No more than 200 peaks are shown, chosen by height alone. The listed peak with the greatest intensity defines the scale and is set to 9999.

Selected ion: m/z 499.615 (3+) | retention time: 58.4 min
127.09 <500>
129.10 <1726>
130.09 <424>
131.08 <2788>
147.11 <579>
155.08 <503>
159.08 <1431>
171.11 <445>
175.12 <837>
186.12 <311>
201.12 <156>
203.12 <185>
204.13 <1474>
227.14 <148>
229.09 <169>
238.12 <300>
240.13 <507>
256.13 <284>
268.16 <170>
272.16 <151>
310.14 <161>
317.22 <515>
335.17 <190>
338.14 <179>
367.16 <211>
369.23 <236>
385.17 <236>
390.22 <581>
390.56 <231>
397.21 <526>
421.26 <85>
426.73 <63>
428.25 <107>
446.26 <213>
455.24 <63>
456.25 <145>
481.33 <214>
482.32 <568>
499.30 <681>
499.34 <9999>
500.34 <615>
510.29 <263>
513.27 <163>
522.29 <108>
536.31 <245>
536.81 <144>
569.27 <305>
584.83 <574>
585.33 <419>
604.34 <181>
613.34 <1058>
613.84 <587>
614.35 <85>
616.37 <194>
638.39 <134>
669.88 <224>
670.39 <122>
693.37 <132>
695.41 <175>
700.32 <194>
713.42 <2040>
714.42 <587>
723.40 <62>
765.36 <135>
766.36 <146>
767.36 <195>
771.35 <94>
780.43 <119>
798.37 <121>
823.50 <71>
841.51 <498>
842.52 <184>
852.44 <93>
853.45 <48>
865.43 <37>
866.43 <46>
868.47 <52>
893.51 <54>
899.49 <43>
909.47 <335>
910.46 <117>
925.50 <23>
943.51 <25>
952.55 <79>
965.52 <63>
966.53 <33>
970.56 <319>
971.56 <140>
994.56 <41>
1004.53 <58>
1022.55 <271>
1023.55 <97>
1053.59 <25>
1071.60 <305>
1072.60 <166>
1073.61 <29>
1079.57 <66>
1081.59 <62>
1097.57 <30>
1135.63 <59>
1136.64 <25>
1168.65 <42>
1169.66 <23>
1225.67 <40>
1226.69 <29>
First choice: SALGPTEKPGIEIGK, 0.99
Modifications: none
Theoretical neutral mass: 1495.8246 Da
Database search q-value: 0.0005
Protein: Apoptosis-stimulating of p53 protein 1 (PPP1R13B, Q96KQ4)
Position in protein: 432-446
Taxon: Homo sapiens
Measured neutral mass: 1495.823 Da
Residues the ladder does not order: S1-A2, G10-I11
Fragment annotation: a2 (131.08), y7 (713.42), y1-18 (129.10), y2 (204.13), b2 (159.08), y12(2+) (613.34), y12(2+) M+1 (613.84), y7 M+1 (714.42), y1 (147.11), y11(2+) (584.83), internal PGIE (397.21), y3 (317.22), internal GP (155.08), internal GP-28 (127.09), y8 (841.51), internal LG (171.11), y1-17 (130.09), y11(2+) M+1 (585.33), y9 (970.56), y2-18 (186.12), y10 (1071.60), internal GPT-18 (238.12), internal GPT (256.13), internal PGIEI (510.29), y10(2+) (536.31), internal GPTE (385.17), y13(2+) (669.88), y4 (446.26), y6 (616.37), y8 M+1 (842.52), y12-18(2+) (604.34), y7-18 (695.41), internal LGP (268.16), y10 M+1 (1072.60), b3 (272.16), internal PTEK (456.25), y10(2+) M+1 (536.81), y9 M+1 (971.56), y13(2+) M+1 (670.39), y4-18 (428.25), y12(2+) M+2 (614.35), y8(2+) (421.26), y9-18 (952.55), y8-18 (823.50), y11 (1168.65), y12 (1225.67), y10 M+2 (1073.61), y10-18 (1053.59), y11 M+1 (1169.66)

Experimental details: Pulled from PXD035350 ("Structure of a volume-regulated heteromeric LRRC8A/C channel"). The study's record names Homo sapiens and Mus musculus. Enzyme: trypsin. Spectra from Orbitrap Exploris 480.